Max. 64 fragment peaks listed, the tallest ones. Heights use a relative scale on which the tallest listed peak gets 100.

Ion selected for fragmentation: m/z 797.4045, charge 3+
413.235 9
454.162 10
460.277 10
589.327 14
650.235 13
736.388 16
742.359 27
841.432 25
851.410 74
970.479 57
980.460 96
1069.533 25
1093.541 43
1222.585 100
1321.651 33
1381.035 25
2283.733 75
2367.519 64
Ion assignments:
y10+: 1222.585
y8+: 980.460
y7+: 851.410
b9+: 970.479
y9+: 1093.541
y11+: 1321.651
b7+: 742.359
b8+: 841.432
b10+: 1069.533
y6+: 736.388
y5+: 589.327
y4+: 460.277
b4+: 413.235
Possible sequences:
- VAEIAEEVEVVEIEDFEELAK - high
Formula: C106H168N22O40; Matched intensity: 74%; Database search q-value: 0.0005; Neutral mass: 2389.192 Da

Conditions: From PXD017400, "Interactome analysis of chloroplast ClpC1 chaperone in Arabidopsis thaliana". The sample comes from Arabidopsis thaliana. In vivo substrate trapping of the chloroplast chaperone CLPC1 in Arabidopsis thaliana. Rosette leaf extracts from plants expressing STREPII-tagged CLPC1 wild type or a Walker B trap mutant were affinity purified and analysed by gel-slice LC-MS/MS to find enriched interactors. Recorded for this sample: material: rosette leaf, StrepTactin affinity eluate. The peptides result from digestion with trypsin. Analysis was carried out on Q Exactive.